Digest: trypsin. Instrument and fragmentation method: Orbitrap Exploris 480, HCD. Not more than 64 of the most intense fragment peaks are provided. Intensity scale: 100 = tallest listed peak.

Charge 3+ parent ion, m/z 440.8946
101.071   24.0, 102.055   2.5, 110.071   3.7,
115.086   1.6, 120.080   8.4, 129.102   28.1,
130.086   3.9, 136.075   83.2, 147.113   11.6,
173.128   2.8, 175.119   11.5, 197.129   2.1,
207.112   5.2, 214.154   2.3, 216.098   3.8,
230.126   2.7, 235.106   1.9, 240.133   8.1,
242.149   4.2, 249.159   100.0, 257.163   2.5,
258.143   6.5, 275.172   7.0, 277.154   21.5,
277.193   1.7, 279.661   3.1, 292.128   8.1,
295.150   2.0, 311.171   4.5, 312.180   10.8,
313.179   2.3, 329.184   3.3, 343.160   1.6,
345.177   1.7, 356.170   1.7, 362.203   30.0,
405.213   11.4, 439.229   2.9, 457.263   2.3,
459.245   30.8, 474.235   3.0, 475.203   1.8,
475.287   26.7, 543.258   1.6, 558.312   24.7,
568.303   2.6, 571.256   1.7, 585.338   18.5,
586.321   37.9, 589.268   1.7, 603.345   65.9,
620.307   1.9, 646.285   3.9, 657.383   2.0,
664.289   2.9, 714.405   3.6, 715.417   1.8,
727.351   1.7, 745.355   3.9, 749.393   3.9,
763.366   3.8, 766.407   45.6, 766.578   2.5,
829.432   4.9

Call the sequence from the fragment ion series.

The precursor ion (m/z 440.8946, charge 3+) has a neutral mass of 1319.662 Da.

y series, C-terminal end first, starting from the mass of water plus a proton (19.018):
y1 175.119: +156.101 = R
y2 312.180: +137.061 = H
y3 459.245: +147.065 = F
y4 558.312: +99.067 = V
y5 657.383: +99.071 = V
y6 714.405: +57.022 = G
y7 829.432: +115.027 = D
Last y -> MH+ (whole peptide): 491.24 = an unread stretch

Reading from the N-terminal end, the b series starts at a proton (1.007):
b2 258.143: +257.136 = a gap (could be A + W, or E + K, or R + T, in either order)
b3 329.184: +71.041 = A
b(n) 664.289: +335.105 = an unread stretch
b(n) 763.366: +99.077 = V

From b 329.184, y 829.432 and the neutral mass: 163.06 = Y

Sequence with mass gaps: <257.136>AYDGVVFHR.

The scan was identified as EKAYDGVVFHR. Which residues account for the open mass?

EK accounts for the 257.136 gap (calc. 257.138).
Whole peptide: calculated 1319.662 Da, measured 1319.662.

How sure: 99%
Ions assigned:
136.075 → imm Y
459.245 → y3
558.312 → y4
175.119 → y1
312.180 → y2
120.080 → imm F
240.133 → b2-H2O
258.143 → b2
829.432 → y7
311.171 → b3-H2O
745.355 → b7-H2O
646.285 → b6-H2O
763.366 → b7
110.071 → imm H
714.405 → y6
329.184 → b3
279.661 → y4²⁺
474.235 → b4-H2O
664.289 → b6
230.126 → y3²⁺
102.055 → a1
657.383 → y5
295.150 → y2-NH3
589.268 → b5-H2O
Probable second peptide in the scan: LYQLSQK/2 at m/z 440.25, with y1 147.113, y2 275.172, b2 277.154, y3 362.203, b3 405.213, y4 475.287, y5 603.345, y6 766.407